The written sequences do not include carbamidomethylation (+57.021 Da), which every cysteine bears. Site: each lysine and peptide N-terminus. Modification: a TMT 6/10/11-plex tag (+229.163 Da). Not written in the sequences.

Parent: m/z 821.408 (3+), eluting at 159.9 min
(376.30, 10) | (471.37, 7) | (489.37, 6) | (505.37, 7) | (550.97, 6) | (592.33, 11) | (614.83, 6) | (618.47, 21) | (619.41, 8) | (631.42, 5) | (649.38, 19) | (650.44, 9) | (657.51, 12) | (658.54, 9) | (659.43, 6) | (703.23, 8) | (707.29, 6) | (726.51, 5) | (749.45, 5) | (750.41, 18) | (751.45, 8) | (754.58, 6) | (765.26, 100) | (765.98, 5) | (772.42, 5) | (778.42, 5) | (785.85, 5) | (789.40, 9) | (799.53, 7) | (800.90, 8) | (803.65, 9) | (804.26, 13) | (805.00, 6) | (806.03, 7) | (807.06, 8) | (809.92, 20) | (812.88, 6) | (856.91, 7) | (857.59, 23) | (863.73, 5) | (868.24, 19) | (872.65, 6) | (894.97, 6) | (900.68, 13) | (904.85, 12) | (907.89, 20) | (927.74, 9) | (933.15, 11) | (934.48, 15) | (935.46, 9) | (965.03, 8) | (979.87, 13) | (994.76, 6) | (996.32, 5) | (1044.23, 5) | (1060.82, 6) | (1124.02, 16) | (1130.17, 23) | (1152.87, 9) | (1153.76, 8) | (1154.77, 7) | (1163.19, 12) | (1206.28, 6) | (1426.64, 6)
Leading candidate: AVAWCPWQSNVLATGGGTSDR (confidence 90%)
Mods: only the fixed ones
Monoisotopic mass: 2461.2011 Da
Explained intensity: 37%
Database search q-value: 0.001
Precursor neutral mass: 2461.202 Da
Identified fragments: 471.37 is b3 | 592.33 is y6 | 631.42 is y7-H2O | 649.38 is y7 | 650.44 is y7 isotope | 657.51 is b4 | 750.41 is y8 | 751.45 is y8 isotope | 765.26 is b11++ | 765.98 is y15-H2O++ | 799.53 is b5-H2O | 856.91 is b13++ | 907.89 is b14++ | 934.48 is y10 | 935.46 is y10 isotope

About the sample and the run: Sample source (organism): Homo sapiens. Conditions of this sample: run type: fraction series; strain: Jurkat; material: cells; health: T-cell acute lymphoblastic leukemia cell line; time: 4 hours; tmt channels: vehicle (DMSO) x3, ALV1 1 µM, ALV2 1 µM; fraction: 12. Cleavage enzyme: trypsin. Instrument and fragmentation method: Orbitrap Fusion Lumos, CID. Fragment m/z values are accurate only to about 0.5.